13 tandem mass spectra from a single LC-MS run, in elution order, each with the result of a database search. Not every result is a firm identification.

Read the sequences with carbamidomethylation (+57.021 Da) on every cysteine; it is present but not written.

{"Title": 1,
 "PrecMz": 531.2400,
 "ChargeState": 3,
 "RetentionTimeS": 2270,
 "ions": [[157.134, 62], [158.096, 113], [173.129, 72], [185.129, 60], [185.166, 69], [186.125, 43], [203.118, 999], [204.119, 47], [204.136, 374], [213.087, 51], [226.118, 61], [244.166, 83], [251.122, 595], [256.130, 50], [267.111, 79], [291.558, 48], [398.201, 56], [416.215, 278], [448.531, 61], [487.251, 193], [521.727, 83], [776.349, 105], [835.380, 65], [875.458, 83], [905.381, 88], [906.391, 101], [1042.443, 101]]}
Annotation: y2 +GK 204.136; y4 +PD 416.215; y5 +A 487.251; y8 +SSD 776.349; y9 +E 905.381; y10 +H 1042.443; y10++ 521.727; y2-H2O 186.125; y4-H2O 398.201; a2 251.122; int(PD) 213.087; int(HE) 267.111; y9 isotope 906.391
Call: FMATVHESSDAPDGK
Match probability: 0.90
Modifications: none; Cleavages seen: 6 of 14; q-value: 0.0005; Protein match: P-type sodium-transporting ATPase4 (THAPSDRAFT_34487, B8C1L0); Location: 466-480

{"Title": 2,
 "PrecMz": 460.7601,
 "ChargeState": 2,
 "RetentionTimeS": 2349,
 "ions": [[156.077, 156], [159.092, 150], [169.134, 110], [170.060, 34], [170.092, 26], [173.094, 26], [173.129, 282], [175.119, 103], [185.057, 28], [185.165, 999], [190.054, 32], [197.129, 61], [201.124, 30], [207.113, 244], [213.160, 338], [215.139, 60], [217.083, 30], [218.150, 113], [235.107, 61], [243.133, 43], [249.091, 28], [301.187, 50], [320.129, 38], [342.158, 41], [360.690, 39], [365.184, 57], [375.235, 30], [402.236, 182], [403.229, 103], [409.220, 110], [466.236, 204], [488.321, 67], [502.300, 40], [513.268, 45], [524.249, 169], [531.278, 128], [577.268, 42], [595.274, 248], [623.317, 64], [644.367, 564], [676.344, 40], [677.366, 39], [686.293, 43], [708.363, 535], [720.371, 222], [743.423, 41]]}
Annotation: y2 +AK 218.150; y3 +M[Oxidation] 365.184; y4 +T 466.236; y5 +E 595.274; y6 +I 708.363; b2 +LV 213.160; y2-NH3 201.124; y3-CH4SO 301.187; y4-CH4SO 402.236; y5-CH4SO 531.278; y5-H2O 577.268; y6-CH4SO 644.367; a2 185.165; int(IE-CO) 215.139; int(IE) 243.133; int(TM[Oxidation]) 249.091; int(TM[Oxidation]A) 320.129
Call: LVIETM[Oxidation]AK
Match probability: 0.90
Modifications: oxidation on M6; Cleavages seen: 5 of 7; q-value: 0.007

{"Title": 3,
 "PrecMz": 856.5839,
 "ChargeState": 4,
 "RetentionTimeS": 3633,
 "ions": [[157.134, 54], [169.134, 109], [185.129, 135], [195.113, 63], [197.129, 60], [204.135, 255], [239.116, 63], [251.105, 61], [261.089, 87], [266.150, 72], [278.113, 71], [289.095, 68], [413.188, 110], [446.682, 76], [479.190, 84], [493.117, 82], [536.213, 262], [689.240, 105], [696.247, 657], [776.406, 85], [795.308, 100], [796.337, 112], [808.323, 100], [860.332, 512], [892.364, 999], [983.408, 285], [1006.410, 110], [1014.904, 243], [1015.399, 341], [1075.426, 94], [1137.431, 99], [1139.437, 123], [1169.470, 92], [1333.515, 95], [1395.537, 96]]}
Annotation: y2 +GK 204.135; y4 +CD 479.190; y5 +G 536.213; y6 +C 696.247; y7 +V 795.308; y8 +P 892.364; y8++ 446.682; y9 +N 1006.410; y10 +Y 1169.470; y18++ 1014.904; b2 +IA 185.129; b7 808.323; b10 +GNC 1139.437; b12 +QQ 1395.537; b10-CH4SO 1075.426; a2 157.134; int(PV-CO) 169.134; int(PP) 195.113; int(PV) 197.129; int(ME) 261.089; int(PPA) 266.150; int(YN) 278.113; int(CQ) 289.095; int(PPAM[Oxidation]) 413.188; int(CGCD) 493.117; int(PVCGCD) 689.240; y18++ isotope 1015.399
Call: IATDM[Oxidation]MEGNCQQPPAM[Oxidation]CTADYNPVCGCDGK
Match probability: 0.45
Other candidates: IATDMM[Oxidation]EGNCQQPPAM[Oxidation]CTADYNPVCGCDGK 0.45
Positional isomers that this scan does not fully resolve.

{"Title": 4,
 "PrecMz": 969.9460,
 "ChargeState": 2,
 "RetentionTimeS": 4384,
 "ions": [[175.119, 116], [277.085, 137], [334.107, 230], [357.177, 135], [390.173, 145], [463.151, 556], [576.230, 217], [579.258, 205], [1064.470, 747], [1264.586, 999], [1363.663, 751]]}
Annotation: y1 +R 175.119; y5 579.258; y10 1064.470; y12 +SI 1264.586; y13 +V 1363.663; b3 +ADM[Oxidation] 334.107; b4 +E 463.151; b5 +I 576.230; int(M[Oxidation]E) 277.085; int(M[Oxidation]EI) 390.173
Call: ADM[Oxidation]EIVSINGTNVTGMDR
Match probability: 0.90
Modifications: oxidation on M3; Cleavages seen: 7 of 17; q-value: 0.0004; Protein match: PDZ domain-containing protein (THAPSDRAFT_21595, B8BWS4); Location: 520-537

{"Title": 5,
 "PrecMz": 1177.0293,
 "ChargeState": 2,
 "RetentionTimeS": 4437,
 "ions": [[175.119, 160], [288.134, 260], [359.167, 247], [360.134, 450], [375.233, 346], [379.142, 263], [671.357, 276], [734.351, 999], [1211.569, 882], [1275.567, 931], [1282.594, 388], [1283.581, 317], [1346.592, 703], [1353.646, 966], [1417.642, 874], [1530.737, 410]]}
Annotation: y1 +R 175.119; y3 +TV 375.233; y6 +PM[Oxidation]D 734.351; y11 1275.567; y12 +A 1346.592; y13 +A 1417.642; y14 +I 1530.737; b3 +FAC 379.142; y11-CH4SO 1211.569; y13-CH4SO 1353.646; int(CAQ) 360.134
Call: FACAQSSAIAAGYASYPM[Oxidation]DTVR
Match probability: 0.90
Modifications: oxidation on M18; Cleavages seen: 8 of 21; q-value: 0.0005; Protein match: ADP/ATP translocase (ANT1, B8BR30); Location: 213-234

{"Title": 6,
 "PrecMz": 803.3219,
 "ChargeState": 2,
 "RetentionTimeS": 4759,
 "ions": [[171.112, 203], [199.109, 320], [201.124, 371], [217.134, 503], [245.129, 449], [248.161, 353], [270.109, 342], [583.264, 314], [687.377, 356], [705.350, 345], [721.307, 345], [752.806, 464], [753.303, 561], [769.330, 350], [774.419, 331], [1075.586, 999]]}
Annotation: y2 +TK 248.161; y5 +M[Oxidation]GM 583.264; y6 +W 769.330; y13++ 752.806; b2 +TP 199.109; a2 171.112; int(PGD) 270.109; y13++ isotope 753.303
Call: TPGDM[Oxidation]GFDWM[Oxidation]GMTK
Match probability: 0.60
Other candidates: TPGDM[Oxidation]GFDWMGM[Oxidation]TK 0.25
Positional isomers that this scan does not fully resolve.
Protein match: Fucoxanthin chlorophyll a/c light-harvesting protein (Lhcr10, B8C2Y4); Location: 160-173

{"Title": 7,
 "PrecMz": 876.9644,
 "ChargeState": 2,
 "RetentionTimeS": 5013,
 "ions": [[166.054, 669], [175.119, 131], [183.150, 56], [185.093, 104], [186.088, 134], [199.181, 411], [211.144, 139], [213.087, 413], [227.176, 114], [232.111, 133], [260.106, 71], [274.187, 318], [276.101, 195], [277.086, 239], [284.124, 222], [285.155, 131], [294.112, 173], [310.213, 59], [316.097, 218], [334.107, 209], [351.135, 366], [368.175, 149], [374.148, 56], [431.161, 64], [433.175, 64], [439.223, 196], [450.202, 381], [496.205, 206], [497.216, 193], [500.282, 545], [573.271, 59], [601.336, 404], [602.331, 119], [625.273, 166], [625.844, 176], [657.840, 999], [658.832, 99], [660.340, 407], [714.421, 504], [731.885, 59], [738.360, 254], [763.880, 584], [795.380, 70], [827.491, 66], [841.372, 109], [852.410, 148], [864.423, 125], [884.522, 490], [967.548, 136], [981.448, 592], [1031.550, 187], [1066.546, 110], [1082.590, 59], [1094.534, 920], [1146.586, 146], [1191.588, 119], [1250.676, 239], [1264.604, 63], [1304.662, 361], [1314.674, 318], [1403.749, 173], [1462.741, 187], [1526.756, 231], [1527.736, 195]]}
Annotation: y1 +R 175.119; y2 +V 274.187; y4 +PE 500.282; y5 +T 601.336; y6 +I 714.421; y8 +GI 884.522; y9 +M[Oxidation] 1031.550; y10 +D 1146.586; y12 +PA 1314.674; y12++ 657.840; y14 +PD 1526.756; y14++ 763.880; b2 +LI 227.176; y10-CH4SO 1082.590; y12-CH4SO 1250.676; y12-CH4SO++ 625.844; y14-CH4SO++ 731.885; a2 199.181; int(DPA) 284.124; int(ADM[Oxidation]) 334.107; int(PADM[Oxidation]) 431.161; int(DM[Oxidation]GI) 433.175; int(PDPAD) 496.205
Call: LIPDPADM[Oxidation]GIITPEVR
Match probability: 0.99
Modifications: oxidation on M8; Cleavages seen: 10 of 15; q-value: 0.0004; Protein match: Major facilitator superfamily (MFS) profile domain-containing protein (THAPSDRAFT_22565, B8C1V2); Location: 222-237

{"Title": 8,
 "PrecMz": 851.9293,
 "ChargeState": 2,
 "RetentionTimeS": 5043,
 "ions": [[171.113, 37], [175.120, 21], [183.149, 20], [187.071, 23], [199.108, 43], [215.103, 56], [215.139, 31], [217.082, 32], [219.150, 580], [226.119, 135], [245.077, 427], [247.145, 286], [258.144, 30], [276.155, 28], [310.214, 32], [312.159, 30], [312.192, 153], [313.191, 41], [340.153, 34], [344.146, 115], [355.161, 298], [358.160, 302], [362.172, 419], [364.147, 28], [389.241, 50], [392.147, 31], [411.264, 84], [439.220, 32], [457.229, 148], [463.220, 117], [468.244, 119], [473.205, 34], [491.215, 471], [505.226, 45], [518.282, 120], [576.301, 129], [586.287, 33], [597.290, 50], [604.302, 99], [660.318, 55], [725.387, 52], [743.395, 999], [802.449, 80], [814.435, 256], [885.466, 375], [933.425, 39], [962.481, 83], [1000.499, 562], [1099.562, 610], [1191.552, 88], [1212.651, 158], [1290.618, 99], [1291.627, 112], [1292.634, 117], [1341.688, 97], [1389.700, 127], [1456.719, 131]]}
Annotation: y2 +EK 276.155; y3 +L 389.241; y4 +E 518.282; y6 +PQ 743.395; y7 +A 814.435; y8 +A 885.466; y9 +D 1000.499; y10 +V 1099.562; y11 +I 1212.651; y12 +E 1341.688; y13 +D 1456.719; b2 +FV 247.145; b3 +D 362.172; b4 +E 491.215; b5 +I 604.302; y2-H2O 258.144; y6-H2O 725.387; b4-H2O 473.205; b5-H2O 586.287; a2 219.150; a4 463.220; a5 576.301; int(DA) 187.071; int(VD) 215.103; int(DE-CO) 217.082; int(PQ) 226.119; int(DE) 245.077; int(DEI-H2O) 340.153; int(VDE) 344.146; int(PQE) 355.161; int(DEI) 358.160; int(VDEI) 457.229; int(PQEL) 468.244; int(PQELE) 597.290
Call: FVDEIVDAAPQELEK
Match probability: 0.99
Modifications: none; Cleavages seen: 11 of 14; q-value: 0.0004; Protein match: Uncharacterized protein (THAPSDRAFT_22027, B8BWJ6); Location: 236-250

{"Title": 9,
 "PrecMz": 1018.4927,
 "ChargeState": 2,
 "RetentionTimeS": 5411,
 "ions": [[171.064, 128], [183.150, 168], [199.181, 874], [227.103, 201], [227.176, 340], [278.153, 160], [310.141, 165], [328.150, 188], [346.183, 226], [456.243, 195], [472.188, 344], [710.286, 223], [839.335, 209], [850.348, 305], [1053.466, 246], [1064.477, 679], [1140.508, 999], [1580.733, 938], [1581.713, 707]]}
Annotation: y2 +MK 278.153; y7 839.335; y9 +TL 1053.466; y10 +S 1140.508; y14 1580.733; b2 +LL 227.176; b4 +ND 456.243; a2 199.181; int(PE) 227.103; int(PET-H2O) 310.141; int(PET) 328.150
Call: LLNDPETISTLEESTDMK
Match probability: 0.90
Modifications: none; Cleavages seen: 6 of 17; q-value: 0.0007; Protein match: Uncharacterized protein (THAPSDRAFT_25262, B8CE59); Location: 146-163

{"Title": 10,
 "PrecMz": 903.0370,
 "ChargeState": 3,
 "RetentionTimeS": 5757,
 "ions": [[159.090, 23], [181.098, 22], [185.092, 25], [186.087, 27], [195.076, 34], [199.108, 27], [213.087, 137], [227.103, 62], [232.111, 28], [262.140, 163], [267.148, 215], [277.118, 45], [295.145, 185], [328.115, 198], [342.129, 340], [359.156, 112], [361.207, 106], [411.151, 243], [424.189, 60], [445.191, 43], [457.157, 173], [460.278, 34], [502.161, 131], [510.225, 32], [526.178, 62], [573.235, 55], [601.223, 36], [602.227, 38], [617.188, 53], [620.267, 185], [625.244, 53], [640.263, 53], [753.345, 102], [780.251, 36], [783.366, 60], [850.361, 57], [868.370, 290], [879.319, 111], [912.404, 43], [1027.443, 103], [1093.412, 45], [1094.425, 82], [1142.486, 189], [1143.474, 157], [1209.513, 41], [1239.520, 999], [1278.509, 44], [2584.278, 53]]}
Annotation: y2 +DK 262.140; y3 +V 361.207; y4 +V 460.278; y6 +YC 783.366; y7 +E 912.404; y8 +D 1027.443; y9 +D 1142.486; y10 +P 1239.520; y10++ 620.267; b2 +FF 295.145; b3 +E 424.189; b5 +TD 640.263; b6 +L 753.345; b7 +D 868.370; b10 +PED 1209.513; b7-H2O 850.361; a2 267.148; int(DP-CO) 185.092; int(PE-CO) 199.108; int(DP) 213.087; int(PE) 227.103; int(FE) 277.118; int(PDD) 328.115; int(DPE) 342.129; int(TDLD) 445.191; int(DPED) 457.157; int(PEDC) 502.161; int(PDDEYC) 780.251
Call: FFETDLDPEDCVPDDEYCVVDK
Match probability: 0.99
Modifications: only the fixed ones; Cleavages seen: 14 of 21; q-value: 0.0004; Protein match: Uncharacterized protein (THAPSDRAFT_268713, B8BZQ3); Location: 70-91

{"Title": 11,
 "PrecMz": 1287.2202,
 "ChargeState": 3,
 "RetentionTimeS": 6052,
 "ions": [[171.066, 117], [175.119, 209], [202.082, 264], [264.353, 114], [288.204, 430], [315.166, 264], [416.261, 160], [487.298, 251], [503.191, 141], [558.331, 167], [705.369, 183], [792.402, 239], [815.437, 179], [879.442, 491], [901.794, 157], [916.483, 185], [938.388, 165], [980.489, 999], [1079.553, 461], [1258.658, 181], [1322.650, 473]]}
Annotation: y1 +R 175.119; y2 +L 288.204; y3 +Q 416.261; y4 +A 487.298; y5 +A 558.331; y6 +M[Oxidation] 705.369; y7 +S 792.402; y8 +S 879.442; y9 +T 980.489; y10 +V 1079.553; y12 +NE 1322.650; b2 +SN 202.082; b3 +L 315.166; y8-CH4SO 815.437; y9-CH4SO 916.483; b8-NH3 938.388; int(CVNE) 503.191
Call: SNLYEYGQYNGVADASDCAEACVNEVTSSM[Oxidation]AAQLR
Match probability: 0.90
Modifications: oxidation on M30; Cleavages seen: 13 of 34; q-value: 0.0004; Protein match: WSC domain-containing protein (THAPSDRAFT_23684, B8C6H5); Location: 68-102

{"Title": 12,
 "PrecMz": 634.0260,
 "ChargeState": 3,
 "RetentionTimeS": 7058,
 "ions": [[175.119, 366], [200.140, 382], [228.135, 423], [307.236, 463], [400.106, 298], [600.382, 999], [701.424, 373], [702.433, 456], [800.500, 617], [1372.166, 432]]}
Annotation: y1 +R 175.119; y6 600.382; y7 +T 701.424; y8 +V 800.500; b2 +NI 228.135; a2 200.140
Call: NISNFGPTLGVVTGALIAR
Match probability: 0.90
Modifications: none; Cleavages seen: 5 of 18; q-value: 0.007; Protein match: Bicarbonate transporter-like transmembrane domain-containing protein (THAPSDRAFT_270240, B8BQU6); Location: 289-307

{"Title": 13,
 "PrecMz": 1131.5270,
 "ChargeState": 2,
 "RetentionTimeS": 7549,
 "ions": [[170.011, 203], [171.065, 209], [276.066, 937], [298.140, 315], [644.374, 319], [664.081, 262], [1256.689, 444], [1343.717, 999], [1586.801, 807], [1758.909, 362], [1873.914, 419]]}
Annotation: y5 644.374; y11 1256.689; y12 +S 1343.717; y14 +NE 1586.801; y16 +TA 1758.909; y17 +D 1873.914; b2 +DC 276.066
Call: DCIDTANESADAEIIENLLR
Match probability: 0.90
Modifications: only the fixed ones; Cleavages seen: 7 of 19; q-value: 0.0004; Protein match: Clathrin heavy chain (CHC, B8C8U9); Location: 1555-1574

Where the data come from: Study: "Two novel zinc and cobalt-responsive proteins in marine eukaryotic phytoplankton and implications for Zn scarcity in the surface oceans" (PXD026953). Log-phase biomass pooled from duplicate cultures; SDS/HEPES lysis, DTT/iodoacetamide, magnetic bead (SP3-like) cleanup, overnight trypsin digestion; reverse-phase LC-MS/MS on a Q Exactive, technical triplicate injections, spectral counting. Conditions of this sample: organism: Thalassiosira pseudonana; strain: CCMP1335; material: whole cells; treatment: cobalt added (no zinc); time: log phase; medium: EDTA-buffered trace metal seawater medium. Digestion protease: trypsin. Instrument: Q Exactive.